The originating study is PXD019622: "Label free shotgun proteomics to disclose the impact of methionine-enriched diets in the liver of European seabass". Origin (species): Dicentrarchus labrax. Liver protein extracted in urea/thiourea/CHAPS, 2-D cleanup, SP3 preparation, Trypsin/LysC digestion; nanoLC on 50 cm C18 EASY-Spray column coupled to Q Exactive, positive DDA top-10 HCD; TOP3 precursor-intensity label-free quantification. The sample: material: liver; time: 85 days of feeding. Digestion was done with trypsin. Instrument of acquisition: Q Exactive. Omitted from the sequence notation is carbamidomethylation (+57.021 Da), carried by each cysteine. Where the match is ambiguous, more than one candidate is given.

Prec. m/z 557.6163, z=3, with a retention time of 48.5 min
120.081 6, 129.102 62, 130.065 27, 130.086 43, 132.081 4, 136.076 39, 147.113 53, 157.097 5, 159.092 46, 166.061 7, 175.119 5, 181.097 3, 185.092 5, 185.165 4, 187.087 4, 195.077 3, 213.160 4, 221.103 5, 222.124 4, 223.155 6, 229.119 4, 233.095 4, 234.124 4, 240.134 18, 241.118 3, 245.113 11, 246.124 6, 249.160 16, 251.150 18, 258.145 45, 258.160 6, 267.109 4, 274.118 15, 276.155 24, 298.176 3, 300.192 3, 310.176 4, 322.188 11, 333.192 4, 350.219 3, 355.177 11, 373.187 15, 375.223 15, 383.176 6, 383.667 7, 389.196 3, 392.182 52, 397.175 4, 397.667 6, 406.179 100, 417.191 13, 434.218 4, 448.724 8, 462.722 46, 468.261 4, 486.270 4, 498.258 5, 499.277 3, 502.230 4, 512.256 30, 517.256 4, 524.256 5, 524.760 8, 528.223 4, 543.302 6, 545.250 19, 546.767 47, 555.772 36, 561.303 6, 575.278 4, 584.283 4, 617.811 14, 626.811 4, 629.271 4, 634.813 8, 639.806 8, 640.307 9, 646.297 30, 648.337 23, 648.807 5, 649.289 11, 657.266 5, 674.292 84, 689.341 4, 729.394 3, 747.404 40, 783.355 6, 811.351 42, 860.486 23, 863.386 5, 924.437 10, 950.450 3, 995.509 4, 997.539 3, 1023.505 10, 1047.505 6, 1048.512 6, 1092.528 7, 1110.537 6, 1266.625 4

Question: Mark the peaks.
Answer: 147.113 (y1); 276.155 (y2); 375.223 (y3); 561.303 (y4); 648.337 (y5); 747.404 (y6); 860.486 (y7); 997.539 (y8); 499.277 (y8^2); 417.191 (b3); 545.250 (b4); 674.292 (b5); 811.351 (b6); 406.179 (b6^2); 924.437 (b7); 462.722 (b7^2); 1023.505 (b8); 512.256 (b8^2); 1110.537 (b9); 555.772 (b9^2); 648.807 (b10^2); 129.102 (y1-H2O); 130.086 (y1-NH3); 258.145 (y2-H2O); 729.394 (y6-H2O); 528.223 (b4-NH3); 657.266 (b5-NH3); 397.175 (b6-H2O^2); 397.667 (b6-NH3^2); 1092.528 (b9-H2O); 546.767 (b9-H2O^2); 639.806 (b10-H2O^2); 689.341 (b11-H2O^2); 389.196 (a3); 517.256 (a4); 646.297 (a5); 783.355 (a6); 995.509 (a8); 185.165 (int(LV-CO)); 213.160 (int(LV)); 223.155 (int(HL-CO)); 229.119 (int(VE)); 246.124 (int(SW-CO)); 251.150 (int(HL)); 267.109 (int(EH)); 274.118 (int(SW)); 300.192 (int(LVS)); 350.219 (int(HLV)); 355.177 (int(VSW-H2O)); 373.187 (int(VSW)); 486.270 (int(LVSW)); 502.230 (int(SWVE)); 159.092 (immonium W); 640.307 (b10-H2O^2 iso1)

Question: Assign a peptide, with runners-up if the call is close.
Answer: RMEQEHLVSWVEK (firm, 99%)